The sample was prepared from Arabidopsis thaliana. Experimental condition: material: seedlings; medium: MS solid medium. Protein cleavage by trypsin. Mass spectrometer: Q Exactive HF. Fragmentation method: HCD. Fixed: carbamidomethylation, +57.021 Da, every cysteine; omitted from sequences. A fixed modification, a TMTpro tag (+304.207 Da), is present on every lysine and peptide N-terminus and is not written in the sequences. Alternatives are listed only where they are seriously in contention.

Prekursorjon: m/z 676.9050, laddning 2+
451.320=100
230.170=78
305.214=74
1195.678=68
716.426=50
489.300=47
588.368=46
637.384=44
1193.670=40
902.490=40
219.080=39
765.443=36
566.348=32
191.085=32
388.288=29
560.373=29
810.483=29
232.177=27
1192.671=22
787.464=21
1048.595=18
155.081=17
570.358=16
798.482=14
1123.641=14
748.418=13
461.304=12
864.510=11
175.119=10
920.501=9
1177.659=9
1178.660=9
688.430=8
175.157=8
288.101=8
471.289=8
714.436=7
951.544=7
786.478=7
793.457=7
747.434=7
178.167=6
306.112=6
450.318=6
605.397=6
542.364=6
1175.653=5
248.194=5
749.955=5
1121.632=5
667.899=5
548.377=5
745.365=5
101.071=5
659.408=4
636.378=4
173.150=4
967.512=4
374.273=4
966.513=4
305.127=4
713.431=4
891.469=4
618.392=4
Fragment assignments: 451.320 -> y1 +K, 566.348 -> y2 +D, 637.384 -> y3 +A, 765.443 -> y4 +Q, 864.510 -> y5 +V, 951.544 -> y6 +S, 489.300 -> b2 +PS, 588.368 -> b3 +V, 716.426 -> b4 +Q, 787.464 -> b5 +A, 902.490 -> b6 +D, 747.434 -> y4-18, 748.418 -> y4-17, 471.289 -> b2-18, 570.358 -> b3-18, 374.273 -> a1, 461.304 -> a2, 560.373 -> a3, 688.430 -> a4, 667.899 -> precursor-18^2, 101.071 -> imm Q, 305.214 -> tag ion
Assignment: PSVQADK
Chance of being right: 99%
PTMs: only the fixed ones; Precursor error: -0.2 ppm; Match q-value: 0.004; Observed mass: 1351.795 Da; Cleavage: one end was not made by the enzyme